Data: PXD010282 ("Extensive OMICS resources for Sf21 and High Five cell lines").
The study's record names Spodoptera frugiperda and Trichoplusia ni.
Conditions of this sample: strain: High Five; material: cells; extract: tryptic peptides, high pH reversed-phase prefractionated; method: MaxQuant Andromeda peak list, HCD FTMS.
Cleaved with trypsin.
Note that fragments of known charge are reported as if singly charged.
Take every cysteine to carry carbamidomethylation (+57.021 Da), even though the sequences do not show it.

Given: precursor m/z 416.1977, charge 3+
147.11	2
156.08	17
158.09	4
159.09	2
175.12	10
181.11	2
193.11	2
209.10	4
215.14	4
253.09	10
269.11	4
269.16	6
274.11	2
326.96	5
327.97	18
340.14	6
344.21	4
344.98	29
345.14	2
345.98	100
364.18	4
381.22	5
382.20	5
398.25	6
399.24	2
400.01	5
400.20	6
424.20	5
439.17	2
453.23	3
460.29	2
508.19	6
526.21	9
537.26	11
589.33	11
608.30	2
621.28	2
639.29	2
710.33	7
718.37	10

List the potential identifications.
#1 HDWSLAHMIH (firm)

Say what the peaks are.
y1	156.08
immonium W	159.09
b2	253.09
y2	269.16
internal AHM	340.14
y3	400.20
b7++	424.20
b3	439.17
internal LAHM	453.23
b4-H2O	508.19
b4	526.21
y4	537.26
y5	608.30
b5-H2O	621.28
b5	639.29
b6	710.33